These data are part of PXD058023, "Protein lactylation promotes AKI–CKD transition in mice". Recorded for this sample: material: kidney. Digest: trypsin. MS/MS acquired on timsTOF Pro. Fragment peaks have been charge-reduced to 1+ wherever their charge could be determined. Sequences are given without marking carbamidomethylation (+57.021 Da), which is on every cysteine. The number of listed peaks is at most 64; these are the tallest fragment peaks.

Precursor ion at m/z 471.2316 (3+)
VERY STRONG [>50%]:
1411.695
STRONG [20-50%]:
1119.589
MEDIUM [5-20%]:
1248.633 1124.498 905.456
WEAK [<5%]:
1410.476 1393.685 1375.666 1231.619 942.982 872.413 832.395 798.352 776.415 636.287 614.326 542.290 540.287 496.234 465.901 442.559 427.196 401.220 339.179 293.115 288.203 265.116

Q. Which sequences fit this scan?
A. YEK[hydroxyisobutyryl]EVHHDIR - 90%

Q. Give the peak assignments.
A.
288.203  y2
540.287  y4
339.179  y5++
776.415  y6
905.456  y7
1119.589  y8
1248.633  y9
293.115  b2
636.287  b4
872.413  b6
1124.498  b8
496.234  b7-H2O++
265.116  a2
1411.695  precursor

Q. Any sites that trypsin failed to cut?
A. None.

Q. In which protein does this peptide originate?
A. Coxsackievirus and adenovirus receptor homolog (Cxadr, P97792), residues 269 to 278.